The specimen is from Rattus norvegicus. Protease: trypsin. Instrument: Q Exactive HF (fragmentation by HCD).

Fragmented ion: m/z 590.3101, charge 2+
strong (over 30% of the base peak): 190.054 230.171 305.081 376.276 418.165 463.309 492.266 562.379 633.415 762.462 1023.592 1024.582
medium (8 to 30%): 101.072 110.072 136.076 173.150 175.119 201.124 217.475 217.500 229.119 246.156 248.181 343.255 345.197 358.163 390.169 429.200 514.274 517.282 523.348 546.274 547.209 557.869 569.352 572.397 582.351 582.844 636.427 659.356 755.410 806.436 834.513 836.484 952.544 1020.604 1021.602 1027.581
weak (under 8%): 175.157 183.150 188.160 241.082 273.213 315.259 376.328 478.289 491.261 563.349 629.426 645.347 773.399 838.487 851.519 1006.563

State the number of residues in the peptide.
The peptide is 8 residues long.

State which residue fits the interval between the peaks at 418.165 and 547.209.
The interval measures 129.044 and matches glutamate (E), residue mass 129.043.

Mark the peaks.
ion	m/z
y1	376.276
y2	463.309
y3	562.379
y4	633.415
y5	762.462
b1	190.054
b2	305.081
b3	418.165
b4	547.209
b2-CH4SO	241.082
a3	390.169
int(DLE)	358.163
int(DLEA)	429.200
cleaved tag	230.171

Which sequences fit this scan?
(ac)-M(ox)DLEAVSK(tmt)
Est. probability: 99%
Other candidates: none

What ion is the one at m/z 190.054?
The peak at m/z 190.054 comes from b1, that is, the first residue (M), charge 1+.

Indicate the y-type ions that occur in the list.
y1, y2, y3, y4 and y5.